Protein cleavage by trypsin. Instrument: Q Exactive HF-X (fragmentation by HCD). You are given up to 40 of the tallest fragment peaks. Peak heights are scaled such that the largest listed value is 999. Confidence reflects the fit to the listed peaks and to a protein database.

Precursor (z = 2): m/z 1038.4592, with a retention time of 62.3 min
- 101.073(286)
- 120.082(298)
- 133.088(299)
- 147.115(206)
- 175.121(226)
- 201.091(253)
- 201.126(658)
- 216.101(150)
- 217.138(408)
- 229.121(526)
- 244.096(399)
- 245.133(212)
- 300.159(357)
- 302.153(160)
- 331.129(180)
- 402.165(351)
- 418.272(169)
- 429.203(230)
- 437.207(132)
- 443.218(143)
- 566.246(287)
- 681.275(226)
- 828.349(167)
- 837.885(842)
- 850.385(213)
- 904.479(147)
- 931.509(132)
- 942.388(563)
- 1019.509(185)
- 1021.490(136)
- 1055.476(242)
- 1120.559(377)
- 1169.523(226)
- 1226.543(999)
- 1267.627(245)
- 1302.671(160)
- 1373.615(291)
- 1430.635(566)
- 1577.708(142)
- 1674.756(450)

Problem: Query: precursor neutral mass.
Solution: M = (m/z − 1.00728) × 2 = 2074.904 Da.

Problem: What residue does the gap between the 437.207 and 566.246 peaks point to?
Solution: Gap 129.039: glutamate (E), residue mass 129.043.

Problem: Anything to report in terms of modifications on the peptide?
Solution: No modifications to list.

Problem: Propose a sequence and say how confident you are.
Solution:
- ASQDPFGFGNINFDEMMR - 0.90

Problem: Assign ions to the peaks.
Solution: 1226.543 [y(10)] | 837.885 [y(14)++] | 1430.635 [y(12)] | 942.388 [y(7)] | 1674.756 [y(14)] | 217.138 [internal PF-CO] | 244.096 [internal QD] | 402.165 [b(4)] | 120.082 [imm. F] | 1373.615 [y(11)] | 566.246 [y(4)] | 101.073 [imm. Q] | 1055.476 [y(8)] | 681.275 [y(5)] | 1169.523 [y(9)] | 175.121 [y(1)] | 850.385 [b(8)] | 245.133 [internal PF] | 331.129 [internal SQD] | 828.349 [y(6)] | 302.153 [internal PFG] | 216.101 [internal SQ] | 1577.708 [y(13)] | 437.207 [y(3)]

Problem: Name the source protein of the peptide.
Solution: ATP-dependent Clp protease ATP-binding subunit (KII88_03160, A0AB35FY37, Leuconostoc gelidum), residues 2 to 19 (shared; other genes: 2).

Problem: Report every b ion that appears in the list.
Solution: b4 and b8.

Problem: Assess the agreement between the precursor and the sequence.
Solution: The theoretical m/z is 1038.4511, which gives an error of +7.8 ppm.